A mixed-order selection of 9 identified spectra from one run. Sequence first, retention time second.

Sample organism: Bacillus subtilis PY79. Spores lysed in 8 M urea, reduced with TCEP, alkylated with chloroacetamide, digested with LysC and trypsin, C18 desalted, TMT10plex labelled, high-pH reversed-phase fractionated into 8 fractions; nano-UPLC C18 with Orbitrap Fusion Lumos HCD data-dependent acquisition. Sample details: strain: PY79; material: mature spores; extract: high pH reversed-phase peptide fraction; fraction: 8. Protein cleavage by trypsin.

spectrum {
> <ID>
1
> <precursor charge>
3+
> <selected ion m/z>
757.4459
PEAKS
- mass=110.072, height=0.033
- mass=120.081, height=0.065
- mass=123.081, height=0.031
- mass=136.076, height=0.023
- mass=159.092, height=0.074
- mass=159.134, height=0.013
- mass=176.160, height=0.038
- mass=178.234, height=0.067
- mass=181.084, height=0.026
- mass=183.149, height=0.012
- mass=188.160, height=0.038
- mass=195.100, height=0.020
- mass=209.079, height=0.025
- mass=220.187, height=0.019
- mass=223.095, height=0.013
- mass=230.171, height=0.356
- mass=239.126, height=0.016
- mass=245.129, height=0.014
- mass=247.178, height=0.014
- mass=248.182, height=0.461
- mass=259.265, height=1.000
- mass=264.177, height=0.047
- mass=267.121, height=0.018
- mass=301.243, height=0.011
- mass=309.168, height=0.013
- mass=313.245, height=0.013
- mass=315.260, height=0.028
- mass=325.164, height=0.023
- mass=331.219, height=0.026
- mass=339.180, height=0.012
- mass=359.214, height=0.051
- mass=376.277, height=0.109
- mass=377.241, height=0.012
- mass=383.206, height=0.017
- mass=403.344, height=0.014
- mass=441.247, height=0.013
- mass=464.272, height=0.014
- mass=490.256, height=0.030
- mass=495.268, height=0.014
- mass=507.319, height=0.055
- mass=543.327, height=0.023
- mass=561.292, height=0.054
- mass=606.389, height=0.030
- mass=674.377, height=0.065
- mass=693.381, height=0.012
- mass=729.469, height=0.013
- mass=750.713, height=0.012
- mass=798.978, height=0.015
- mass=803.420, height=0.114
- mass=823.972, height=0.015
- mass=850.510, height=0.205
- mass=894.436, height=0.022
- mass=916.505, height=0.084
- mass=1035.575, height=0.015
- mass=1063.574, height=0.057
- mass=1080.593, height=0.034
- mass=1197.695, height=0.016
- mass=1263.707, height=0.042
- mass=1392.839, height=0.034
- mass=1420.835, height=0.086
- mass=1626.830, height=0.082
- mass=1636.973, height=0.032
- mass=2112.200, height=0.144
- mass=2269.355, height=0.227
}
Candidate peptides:
  [+229.1629]-EMALELFK[+229.1629]PFVMK[+229.1629] - 0.99
What each peak is: imm(F) (120.081), tag ion (230.171), a1 (331.219), b1 (359.214), y1 (376.277), b2 (490.256), y2 (507.319), b3 (561.292), y3 (606.389), b4 (674.377), b5 (803.420), b10-H2O++ (823.972), y5 (850.510), b6 (916.505), a7 (1035.575), b7 (1063.574), a8 (1392.839), b8 (1420.835)
Retention time: 105.0 min

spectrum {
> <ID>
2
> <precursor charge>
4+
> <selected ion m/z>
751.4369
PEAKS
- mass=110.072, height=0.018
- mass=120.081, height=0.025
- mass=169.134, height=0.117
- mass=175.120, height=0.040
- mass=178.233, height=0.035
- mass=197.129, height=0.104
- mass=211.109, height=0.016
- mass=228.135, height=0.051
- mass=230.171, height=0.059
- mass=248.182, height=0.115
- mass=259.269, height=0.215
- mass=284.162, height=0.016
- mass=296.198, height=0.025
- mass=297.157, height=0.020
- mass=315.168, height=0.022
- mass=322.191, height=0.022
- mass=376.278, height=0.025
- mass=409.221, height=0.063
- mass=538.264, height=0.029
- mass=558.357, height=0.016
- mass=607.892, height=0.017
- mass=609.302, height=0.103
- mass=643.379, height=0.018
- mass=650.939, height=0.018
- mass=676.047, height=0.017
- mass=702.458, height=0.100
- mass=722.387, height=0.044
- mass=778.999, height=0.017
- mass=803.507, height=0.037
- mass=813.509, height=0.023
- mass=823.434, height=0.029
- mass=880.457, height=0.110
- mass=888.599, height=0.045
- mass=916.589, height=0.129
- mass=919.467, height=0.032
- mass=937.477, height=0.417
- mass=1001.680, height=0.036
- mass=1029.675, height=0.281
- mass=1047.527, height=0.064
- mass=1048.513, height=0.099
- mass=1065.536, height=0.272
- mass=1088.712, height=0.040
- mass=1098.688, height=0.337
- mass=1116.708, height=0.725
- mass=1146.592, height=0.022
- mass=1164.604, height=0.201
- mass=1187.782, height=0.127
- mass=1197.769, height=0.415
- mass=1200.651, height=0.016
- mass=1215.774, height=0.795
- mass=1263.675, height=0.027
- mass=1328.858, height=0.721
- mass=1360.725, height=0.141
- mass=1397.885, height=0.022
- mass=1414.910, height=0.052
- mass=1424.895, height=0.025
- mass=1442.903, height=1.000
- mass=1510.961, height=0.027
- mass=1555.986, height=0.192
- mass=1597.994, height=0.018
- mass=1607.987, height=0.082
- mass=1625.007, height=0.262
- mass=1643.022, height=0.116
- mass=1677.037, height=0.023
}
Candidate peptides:
  [+229.1629]-K[+229.1629]DTLLSVLNLSPVVQGGTIAESFR - 0.99
What each peak is: imm(F) (120.081), int PV-CO (169.134), y1 (175.120), int PV (197.129), int LN (228.135), tag ion (230.171), int SPV (284.162), int PVV (296.198), int NLS-H2O (297.157), int NLS (315.168), y2 (322.191), y3 (409.221), y4 (538.264), y5 (609.302), b2 (702.458), y6 (722.387), b3 (803.507), b11-NH3++ (813.509), y7 (823.434), y8 (880.457), a4 (888.599), b4 (916.589), y9-H2O (919.467), y9 (937.477), a5 (1001.680), b5 (1029.675), y10-H2O (1047.527), y10-NH3 (1048.513), y10 (1065.536), a6 (1088.712), b6-H2O (1098.688), b6 (1116.708), y11-H2O (1146.592), y11 (1164.604), a7 (1187.782), b7-H2O (1197.769), b7 (1215.774), y12 (1263.675), b8 (1328.858), y13 (1360.725), a9 (1414.910), b9-H2O (1424.895), b9 (1442.903), b10 (1555.986), b11-H2O (1625.007), b11 (1643.022)
Retention time: 107.9 min

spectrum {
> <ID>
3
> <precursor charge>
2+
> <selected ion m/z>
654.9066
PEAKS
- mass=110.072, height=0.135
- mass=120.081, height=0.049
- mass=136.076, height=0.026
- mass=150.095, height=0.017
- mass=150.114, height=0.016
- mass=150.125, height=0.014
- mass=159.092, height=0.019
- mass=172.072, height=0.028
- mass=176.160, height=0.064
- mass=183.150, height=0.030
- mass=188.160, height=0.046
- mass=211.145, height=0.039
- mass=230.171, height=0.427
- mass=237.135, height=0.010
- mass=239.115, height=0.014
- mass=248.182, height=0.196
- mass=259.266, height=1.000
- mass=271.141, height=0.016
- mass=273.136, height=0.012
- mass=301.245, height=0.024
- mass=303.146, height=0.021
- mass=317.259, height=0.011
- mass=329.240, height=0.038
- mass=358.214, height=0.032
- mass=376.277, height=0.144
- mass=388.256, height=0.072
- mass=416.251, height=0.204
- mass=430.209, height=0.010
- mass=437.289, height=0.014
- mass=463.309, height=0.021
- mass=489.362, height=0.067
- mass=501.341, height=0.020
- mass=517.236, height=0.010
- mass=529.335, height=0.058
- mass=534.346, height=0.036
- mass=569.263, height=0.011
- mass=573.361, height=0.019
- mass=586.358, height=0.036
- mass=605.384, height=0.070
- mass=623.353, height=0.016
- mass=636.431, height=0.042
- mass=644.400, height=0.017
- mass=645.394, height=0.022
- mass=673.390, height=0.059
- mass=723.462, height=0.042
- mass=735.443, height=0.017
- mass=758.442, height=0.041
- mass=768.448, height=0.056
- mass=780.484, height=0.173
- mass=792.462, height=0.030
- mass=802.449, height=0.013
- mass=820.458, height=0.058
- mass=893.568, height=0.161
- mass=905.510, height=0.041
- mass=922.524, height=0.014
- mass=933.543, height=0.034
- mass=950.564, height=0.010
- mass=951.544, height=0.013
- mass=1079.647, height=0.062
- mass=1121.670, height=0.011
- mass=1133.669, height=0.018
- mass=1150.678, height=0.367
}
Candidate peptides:
  [+229.1629]-WIGSFLK[+229.1629] - 0.99
What each peak is: imm(F) (120.081), imm(W) (159.092), tag ion (230.171), y1 (376.277), a1 (388.256), b1 (416.251), y2 (489.362), a2 (501.341), b2 (529.335), b3 (586.358), y3 (636.431), a4 (645.394), b4 (673.390), y4 (723.462), y5 (780.484), a5 (792.462), b5-H2O (802.449), b5 (820.458), y6 (893.568), b6 (933.543)
Retention time: 84.8 min

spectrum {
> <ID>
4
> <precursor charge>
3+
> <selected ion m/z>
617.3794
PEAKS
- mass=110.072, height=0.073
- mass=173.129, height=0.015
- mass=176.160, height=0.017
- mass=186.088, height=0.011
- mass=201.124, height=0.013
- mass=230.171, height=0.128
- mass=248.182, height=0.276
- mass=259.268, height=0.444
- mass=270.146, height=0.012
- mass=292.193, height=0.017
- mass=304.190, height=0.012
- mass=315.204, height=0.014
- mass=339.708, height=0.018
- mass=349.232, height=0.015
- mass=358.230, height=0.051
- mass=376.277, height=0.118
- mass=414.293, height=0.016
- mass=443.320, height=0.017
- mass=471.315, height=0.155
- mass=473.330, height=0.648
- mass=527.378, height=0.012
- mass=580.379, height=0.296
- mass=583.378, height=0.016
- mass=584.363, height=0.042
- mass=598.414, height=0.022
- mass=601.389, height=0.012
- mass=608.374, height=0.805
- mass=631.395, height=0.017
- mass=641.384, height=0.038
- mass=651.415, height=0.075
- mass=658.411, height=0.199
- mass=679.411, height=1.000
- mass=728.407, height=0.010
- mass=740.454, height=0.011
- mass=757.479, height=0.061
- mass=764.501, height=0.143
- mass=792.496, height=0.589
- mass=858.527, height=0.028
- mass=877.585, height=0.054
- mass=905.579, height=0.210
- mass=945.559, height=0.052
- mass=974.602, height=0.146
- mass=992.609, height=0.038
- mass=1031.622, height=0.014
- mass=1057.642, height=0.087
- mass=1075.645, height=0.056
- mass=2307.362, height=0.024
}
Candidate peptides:
  [+229.1629]-QLHALLSTVGQPK[+229.1629] - 0.99
What each peak is: imm(H) (110.072), int LS-CO (173.129), int GQ (186.088), int LS (201.124), tag ion (230.171), b1 (358.230), y1 (376.277), a2 (443.320), b2 (471.315), y2 (473.330), a3 (580.379), y3-H2O (583.378), y3-NH3 (584.363), y3 (601.389), b3 (608.374), y4-NH3 (641.384), a4 (651.415), y4 (658.411), b4 (679.411), y5-NH3 (740.454), y5 (757.479), a5 (764.501), b5 (792.496), y6 (858.527), a6 (877.585), b6 (905.579), y7 (945.559), b7-H2O (974.602), b7 (992.609), b8-H2O (1075.645)
Retention time: 59.8 min

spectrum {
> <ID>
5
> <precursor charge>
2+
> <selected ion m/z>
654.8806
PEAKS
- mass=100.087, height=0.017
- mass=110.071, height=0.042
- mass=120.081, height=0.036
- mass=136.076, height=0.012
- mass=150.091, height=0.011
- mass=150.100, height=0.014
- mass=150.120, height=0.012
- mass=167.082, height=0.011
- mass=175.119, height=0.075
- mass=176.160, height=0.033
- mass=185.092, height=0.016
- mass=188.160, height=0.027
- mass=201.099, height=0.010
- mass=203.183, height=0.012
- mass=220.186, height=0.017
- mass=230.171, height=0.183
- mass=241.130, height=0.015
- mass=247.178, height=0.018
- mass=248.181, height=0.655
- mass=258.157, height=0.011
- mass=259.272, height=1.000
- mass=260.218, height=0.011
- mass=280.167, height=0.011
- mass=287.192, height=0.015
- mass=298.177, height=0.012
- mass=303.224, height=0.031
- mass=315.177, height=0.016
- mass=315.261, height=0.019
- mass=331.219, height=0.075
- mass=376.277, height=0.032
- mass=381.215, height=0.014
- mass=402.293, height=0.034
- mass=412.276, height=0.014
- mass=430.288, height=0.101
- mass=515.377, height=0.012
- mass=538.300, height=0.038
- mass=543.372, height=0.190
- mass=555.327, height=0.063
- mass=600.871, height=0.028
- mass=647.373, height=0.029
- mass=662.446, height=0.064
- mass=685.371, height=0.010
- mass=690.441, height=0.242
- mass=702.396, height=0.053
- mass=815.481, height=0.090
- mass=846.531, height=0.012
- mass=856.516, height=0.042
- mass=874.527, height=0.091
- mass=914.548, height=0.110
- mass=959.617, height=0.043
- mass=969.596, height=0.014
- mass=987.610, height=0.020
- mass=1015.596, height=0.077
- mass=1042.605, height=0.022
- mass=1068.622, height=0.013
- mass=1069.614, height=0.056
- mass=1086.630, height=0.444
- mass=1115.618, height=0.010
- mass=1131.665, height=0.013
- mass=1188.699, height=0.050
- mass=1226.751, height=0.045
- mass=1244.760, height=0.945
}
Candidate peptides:
  [+229.1629]-TVLFPSIM[+15.9949]R - 0.99
What each peak is: imm(F) (120.081), y1 (175.119), tag ion (230.171), y2-CH4SO (258.157), a1 (303.224), b1 (331.219), a2 (402.293), b2-H2O (412.276), b2 (430.288), a3 (515.377), b3 (543.372), y5-CH4SO (555.327), a4 (662.446), b4 (690.441), y6-CH4SO (702.396), y7-CH4SO (815.481), a6 (846.531), b6-H2O (856.516), b6 (874.527), y8-CH4SO (914.548), a7 (959.617), b7-H2O (969.596), b7 (987.610)
Retention time: 65.0 min

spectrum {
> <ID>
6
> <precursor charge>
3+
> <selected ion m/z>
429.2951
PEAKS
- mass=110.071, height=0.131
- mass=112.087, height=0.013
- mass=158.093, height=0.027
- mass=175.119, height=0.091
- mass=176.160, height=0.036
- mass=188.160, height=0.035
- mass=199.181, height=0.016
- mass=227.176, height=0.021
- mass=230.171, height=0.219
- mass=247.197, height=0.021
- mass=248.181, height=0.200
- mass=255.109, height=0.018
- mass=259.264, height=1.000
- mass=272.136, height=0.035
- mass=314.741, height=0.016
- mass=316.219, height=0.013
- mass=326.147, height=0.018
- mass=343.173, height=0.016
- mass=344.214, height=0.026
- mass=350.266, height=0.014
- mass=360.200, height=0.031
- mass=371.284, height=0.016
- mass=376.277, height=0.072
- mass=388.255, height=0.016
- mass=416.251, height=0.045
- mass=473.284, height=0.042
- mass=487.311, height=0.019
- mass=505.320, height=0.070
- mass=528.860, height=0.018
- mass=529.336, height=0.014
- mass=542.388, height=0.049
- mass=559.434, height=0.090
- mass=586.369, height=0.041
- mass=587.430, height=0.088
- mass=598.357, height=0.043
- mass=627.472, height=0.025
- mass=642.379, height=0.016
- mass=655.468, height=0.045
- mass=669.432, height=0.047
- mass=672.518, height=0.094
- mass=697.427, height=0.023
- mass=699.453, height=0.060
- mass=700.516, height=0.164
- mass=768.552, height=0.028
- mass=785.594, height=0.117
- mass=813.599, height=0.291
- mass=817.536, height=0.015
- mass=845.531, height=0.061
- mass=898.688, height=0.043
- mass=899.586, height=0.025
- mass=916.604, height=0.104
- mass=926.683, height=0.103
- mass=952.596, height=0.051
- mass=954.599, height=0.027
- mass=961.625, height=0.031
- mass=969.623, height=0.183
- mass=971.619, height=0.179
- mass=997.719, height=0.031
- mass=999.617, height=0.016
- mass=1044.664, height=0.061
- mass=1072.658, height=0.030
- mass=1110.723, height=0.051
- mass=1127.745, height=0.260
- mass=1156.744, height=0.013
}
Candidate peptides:
  [+229.1629]-K[+229.1629]LLIANR - 0.99
What each peak is: imm(R-NH3) (112.087), y1-NH3 (158.093), y1 (175.119), tag ion (230.171), y2-NH3 (272.136), y3-NH3 (343.173), y3 (360.200), y4 (473.284), a1 (559.434), y5 (586.369), b1 (587.430), a2 (672.518), y6 (699.453), b2 (700.516), b3 (813.599), a4 (898.688), b4 (926.683), b5 (997.719)
Retention time: 40.6 min

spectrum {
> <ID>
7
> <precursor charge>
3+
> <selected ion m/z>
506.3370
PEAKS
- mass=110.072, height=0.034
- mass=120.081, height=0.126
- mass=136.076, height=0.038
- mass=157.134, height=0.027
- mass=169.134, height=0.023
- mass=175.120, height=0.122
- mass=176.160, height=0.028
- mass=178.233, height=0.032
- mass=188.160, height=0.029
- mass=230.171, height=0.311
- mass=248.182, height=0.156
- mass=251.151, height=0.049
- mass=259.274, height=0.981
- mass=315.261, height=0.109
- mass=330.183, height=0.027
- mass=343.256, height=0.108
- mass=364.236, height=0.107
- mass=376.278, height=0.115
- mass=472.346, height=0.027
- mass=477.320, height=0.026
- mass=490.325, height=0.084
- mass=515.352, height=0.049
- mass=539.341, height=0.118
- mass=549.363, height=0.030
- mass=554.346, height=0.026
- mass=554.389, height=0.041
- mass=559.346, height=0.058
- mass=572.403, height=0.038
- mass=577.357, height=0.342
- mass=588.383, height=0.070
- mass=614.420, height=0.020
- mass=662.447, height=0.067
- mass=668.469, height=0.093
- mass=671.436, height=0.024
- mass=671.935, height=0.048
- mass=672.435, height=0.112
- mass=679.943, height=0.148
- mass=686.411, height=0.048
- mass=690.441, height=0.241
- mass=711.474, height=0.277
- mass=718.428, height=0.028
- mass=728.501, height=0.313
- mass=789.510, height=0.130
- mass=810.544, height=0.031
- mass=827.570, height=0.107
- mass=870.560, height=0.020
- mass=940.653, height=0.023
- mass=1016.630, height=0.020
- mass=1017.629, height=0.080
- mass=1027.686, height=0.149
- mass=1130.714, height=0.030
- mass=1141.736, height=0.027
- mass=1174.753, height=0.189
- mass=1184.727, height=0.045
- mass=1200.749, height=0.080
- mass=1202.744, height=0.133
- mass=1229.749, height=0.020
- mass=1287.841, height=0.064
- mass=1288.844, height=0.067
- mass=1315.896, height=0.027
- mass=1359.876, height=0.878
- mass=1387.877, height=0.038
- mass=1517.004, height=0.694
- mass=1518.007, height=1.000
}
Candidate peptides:
  [+229.1629]-LFSIVPVK[+229.1629]R - 0.99
What each peak is: imm(F) (120.081), y1 (175.120), tag ion (230.171), a1 (315.261), b1 (343.256), b2 (490.325), y2-NH3 (515.352), a3 (549.363), int PVK[+229.1629] (554.389), b3-H2O (559.346), b3 (577.357), y3-NH3 (614.420), a4 (662.447), b4-H2O (672.435), b4 (690.441), y4-NH3 (711.474), y4 (728.501), b5 (789.510), y5-NH3 (810.544), y5 (827.570), y6 (940.653), y7 (1027.686), y8 (1174.753), precursor (1517.004), precursor isotope (1518.007)
Retention time: 72.7 min

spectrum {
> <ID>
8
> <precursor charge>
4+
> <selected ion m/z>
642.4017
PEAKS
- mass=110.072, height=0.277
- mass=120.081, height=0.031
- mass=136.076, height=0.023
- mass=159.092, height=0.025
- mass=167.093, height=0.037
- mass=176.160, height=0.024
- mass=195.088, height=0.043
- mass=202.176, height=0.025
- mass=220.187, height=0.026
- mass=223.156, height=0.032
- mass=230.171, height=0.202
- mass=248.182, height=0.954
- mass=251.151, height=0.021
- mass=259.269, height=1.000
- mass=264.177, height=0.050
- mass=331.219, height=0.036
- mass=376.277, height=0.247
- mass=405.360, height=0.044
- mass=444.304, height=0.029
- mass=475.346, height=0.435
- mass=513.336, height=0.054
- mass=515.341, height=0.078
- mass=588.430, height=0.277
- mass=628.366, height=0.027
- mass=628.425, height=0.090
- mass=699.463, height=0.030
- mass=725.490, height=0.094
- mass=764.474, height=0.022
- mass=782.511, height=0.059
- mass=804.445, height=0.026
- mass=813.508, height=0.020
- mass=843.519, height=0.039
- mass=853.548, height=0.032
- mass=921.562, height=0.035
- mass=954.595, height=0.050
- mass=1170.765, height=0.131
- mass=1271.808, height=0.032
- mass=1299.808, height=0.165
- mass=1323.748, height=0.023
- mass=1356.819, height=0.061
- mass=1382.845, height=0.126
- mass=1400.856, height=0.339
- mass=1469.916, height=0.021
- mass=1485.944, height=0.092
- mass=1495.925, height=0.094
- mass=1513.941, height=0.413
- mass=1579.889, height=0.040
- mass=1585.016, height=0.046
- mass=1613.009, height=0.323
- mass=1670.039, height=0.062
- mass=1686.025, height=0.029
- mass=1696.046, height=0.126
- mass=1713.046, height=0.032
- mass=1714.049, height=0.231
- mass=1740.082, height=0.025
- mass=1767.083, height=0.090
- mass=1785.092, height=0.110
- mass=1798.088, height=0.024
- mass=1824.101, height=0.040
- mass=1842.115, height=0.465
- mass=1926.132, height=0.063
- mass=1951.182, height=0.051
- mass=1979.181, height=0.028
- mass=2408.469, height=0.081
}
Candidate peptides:
  [+229.1629]-TIALANK[+229.1629]ETLVTAGHIVK[+229.1629] - 0.99
What each peak is: imm(H) (110.072), int GH-CO (167.093), int GH (195.088), int HI-CO (223.156), tag ion (230.171), int HI (251.151), b1 (331.219), y1 (376.277), b2 (444.304), y2 (475.346), b3 (515.341), y3 (588.430), b4 (628.425), b5 (699.463), y4 (725.490), y5 (782.511), b6 (813.508), y6 (853.548), b14++ (921.562), y7 (954.595), b7 (1170.765), a8 (1271.808), b8 (1299.808), b9-H2O (1382.845), b9 (1400.856), a10 (1485.944), b10-H2O (1495.925), b10 (1513.941), a11 (1585.016), b11 (1613.009), b12-H2O (1696.046), b12 (1714.049), b13-H2O (1767.083), b13 (1785.092), b14-H2O (1824.101), b14 (1842.115), a15 (1951.182), b15 (1979.181)
Retention time: 68.0 min

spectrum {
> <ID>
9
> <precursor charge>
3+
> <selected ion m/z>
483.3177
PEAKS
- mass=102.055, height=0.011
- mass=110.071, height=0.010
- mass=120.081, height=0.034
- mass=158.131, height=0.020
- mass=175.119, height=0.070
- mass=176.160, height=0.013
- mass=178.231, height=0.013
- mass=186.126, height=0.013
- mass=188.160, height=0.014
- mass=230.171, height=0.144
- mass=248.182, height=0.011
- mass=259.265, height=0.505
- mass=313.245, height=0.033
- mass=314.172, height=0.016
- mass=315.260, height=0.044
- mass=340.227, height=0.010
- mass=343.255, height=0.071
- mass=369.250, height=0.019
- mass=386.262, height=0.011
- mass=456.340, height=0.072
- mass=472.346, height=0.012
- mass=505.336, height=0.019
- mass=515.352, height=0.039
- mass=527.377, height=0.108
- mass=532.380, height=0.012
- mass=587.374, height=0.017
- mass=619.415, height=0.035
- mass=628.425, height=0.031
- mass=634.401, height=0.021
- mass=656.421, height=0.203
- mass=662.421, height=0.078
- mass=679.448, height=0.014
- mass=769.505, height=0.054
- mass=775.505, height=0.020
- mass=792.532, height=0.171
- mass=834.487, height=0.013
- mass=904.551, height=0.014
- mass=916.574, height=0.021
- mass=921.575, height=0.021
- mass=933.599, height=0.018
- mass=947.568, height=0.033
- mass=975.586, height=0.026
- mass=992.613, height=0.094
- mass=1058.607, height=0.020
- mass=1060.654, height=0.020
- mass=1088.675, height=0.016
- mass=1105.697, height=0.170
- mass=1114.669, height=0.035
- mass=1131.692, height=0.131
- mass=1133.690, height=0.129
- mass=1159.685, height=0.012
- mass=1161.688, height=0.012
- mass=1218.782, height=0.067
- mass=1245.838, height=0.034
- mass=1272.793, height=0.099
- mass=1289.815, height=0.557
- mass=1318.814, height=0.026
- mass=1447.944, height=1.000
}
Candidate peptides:
  [+229.1629]-IIAEIFK[+229.1629]R - 0.99
What each peak is: imm(E) (102.055), imm(F) (120.081), y1 (175.119), tag ion (230.171), int IAE (314.172), a1 (315.260), y3++ (340.227), b1 (343.255), b2 (456.340), y2-NH3 (515.352), b3 (527.377), y2 (532.380), a4 (628.425), b4 (656.421), y3-NH3 (662.421), y3 (679.448), b5 (769.505), y4-NH3 (775.505), y4 (792.532), y5-NH3 (904.551), b6 (916.574), y5 (921.575), y6-NH3 (975.586), y6 (992.613), y7-NH3 (1088.675), y7 (1105.697), precursor (1447.944)
Retention time: 75.0 min